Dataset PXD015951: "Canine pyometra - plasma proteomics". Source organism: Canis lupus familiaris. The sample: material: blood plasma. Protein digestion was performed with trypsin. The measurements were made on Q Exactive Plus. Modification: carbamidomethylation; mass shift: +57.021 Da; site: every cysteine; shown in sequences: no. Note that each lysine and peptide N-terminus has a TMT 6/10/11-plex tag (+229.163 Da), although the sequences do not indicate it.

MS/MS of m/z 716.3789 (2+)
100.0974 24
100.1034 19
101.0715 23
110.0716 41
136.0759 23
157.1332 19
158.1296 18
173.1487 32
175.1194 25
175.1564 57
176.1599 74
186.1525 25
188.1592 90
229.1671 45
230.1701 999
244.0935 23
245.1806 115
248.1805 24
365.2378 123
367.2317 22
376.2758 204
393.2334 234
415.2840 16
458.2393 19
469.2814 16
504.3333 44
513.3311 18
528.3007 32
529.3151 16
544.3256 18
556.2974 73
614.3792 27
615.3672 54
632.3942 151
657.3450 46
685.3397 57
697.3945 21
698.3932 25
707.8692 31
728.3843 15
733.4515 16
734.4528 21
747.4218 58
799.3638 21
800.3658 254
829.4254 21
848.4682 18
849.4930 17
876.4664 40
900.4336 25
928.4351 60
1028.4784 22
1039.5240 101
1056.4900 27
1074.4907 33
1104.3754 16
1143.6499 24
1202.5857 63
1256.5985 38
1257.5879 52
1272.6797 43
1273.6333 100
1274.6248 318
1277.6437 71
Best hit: YYEDQQK (confidence 0.99)
Molecular formula: C59[13C]8H100N12[15N]2O20
Monoisotopic mass: 1430.7447 Da
Error: -1.0 ppm
Intensity explained: 61%
Bond coverage: 6 of 6
Neutral mass: 1430.743 Da
Residues whose order the peaks leave open: none
What each peak is: imm Q 101.0715, imm Y 136.0759, cleaved tag 230.1701, a(1) 365.2378, y(1) 376.2758, b(1) 393.2334, y(2) 504.3333, a(2) 528.3007, b(2) 556.2974, y(3)-H2O 614.3792, y(3)-NH3 615.3672, y(3) 632.3942, a(3) 657.3450, b(3) 685.3397, precursor-NH3 2+ 707.8692, y(4) 747.4218, b(4) 800.3658, y(5) 876.4664, a(5) 900.4336, b(5) 928.4351, y(6) 1039.5240, b(6) 1056.4900